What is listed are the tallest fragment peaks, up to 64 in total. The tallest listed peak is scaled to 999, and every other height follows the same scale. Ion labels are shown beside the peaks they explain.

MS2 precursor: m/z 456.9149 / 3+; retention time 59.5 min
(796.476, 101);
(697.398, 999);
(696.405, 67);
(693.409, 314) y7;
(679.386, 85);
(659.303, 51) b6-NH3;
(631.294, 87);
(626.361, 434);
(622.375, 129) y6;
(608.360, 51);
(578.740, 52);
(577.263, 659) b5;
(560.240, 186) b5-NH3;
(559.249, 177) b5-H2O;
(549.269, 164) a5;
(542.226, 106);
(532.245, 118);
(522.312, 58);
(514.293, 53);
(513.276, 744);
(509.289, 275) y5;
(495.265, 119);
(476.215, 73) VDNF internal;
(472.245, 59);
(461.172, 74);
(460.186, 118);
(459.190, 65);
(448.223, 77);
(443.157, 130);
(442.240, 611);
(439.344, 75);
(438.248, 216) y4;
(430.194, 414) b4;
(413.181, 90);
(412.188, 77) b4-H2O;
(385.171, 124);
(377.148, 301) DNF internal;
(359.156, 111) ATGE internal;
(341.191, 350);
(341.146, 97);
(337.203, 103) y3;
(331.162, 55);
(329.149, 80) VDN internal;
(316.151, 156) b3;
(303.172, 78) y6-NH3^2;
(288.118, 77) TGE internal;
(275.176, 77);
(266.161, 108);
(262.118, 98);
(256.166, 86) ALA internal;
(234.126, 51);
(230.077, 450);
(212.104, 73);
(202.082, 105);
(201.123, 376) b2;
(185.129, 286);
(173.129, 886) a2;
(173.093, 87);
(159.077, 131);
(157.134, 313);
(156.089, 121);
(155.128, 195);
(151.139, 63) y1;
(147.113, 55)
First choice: TVDNFVALATGEK[+4.0251]
Assignment confidence: 99%
Modifications: a SILAC label on K13
Chemical formula: C60H93[2H]4N15O21
Explained intensity: 41%
Measured neutral mass: 1367.723 Da
Order not shown by the fragments: T1-V2, G11-E12

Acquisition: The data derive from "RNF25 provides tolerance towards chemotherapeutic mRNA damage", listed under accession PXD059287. organism=Homo sapiens. Experimental condition: strain: HAP1; material: cells; dose: 5 µM; time: 4 hours; extract: diGly (ubiquitin remnant) peptide enrichment. Proteins were cut into peptides with trypsin. Fragmentation was carried out by HCD, with Q Exactive Plus as the instrument.